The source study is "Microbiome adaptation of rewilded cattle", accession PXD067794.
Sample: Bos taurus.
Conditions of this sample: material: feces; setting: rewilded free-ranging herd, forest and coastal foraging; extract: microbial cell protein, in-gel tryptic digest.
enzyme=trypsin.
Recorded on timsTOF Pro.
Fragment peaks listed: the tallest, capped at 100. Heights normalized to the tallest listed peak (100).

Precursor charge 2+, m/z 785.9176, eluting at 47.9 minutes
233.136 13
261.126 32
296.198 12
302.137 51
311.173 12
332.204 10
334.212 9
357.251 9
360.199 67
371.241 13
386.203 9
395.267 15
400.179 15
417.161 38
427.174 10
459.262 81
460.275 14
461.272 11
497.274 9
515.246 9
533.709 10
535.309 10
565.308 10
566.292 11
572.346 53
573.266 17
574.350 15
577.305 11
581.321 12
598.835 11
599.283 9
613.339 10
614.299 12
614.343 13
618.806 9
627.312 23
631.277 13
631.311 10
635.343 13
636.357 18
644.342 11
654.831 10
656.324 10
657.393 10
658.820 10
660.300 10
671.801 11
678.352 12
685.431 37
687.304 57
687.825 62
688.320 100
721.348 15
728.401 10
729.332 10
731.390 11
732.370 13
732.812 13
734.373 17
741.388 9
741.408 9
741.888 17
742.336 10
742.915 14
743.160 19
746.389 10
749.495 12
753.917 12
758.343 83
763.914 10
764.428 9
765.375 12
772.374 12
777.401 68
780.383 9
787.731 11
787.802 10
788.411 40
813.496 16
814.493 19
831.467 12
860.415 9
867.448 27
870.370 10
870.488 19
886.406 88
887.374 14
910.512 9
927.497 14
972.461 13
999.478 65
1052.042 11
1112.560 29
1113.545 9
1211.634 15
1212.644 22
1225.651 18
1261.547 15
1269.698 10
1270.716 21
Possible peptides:
* M(ox)LVVLLQANRDPDA (99%)
Precursor neutral mass: 1569.821 Da
Specificity: one end was not made by the enzyme
Annotated peaks: 233.136 [a2], 261.126 [b2], 296.198 [b3-CH4SO], 302.137 [y3], 332.204 [a3], 360.199 [b3], 395.267 [b4-CH4SO], 417.161 [y4], 459.262 [b4], 572.346 [b5], 573.266 [y5], 635.343 [b11 2+], 685.431 [b6], 687.304 [y6], 741.388 [b13 2+], 749.495 [b7-CH4SO], 753.917 [parent-CH4SO 2+], 758.343 [y7], 777.401 [parent-NH3 2+], 813.496 [b7], 886.406 [y8], 999.478 [y9], 1112.560 [y10], 1211.634 [y11], 1212.644 [y11 isotope], 1269.698 [b11]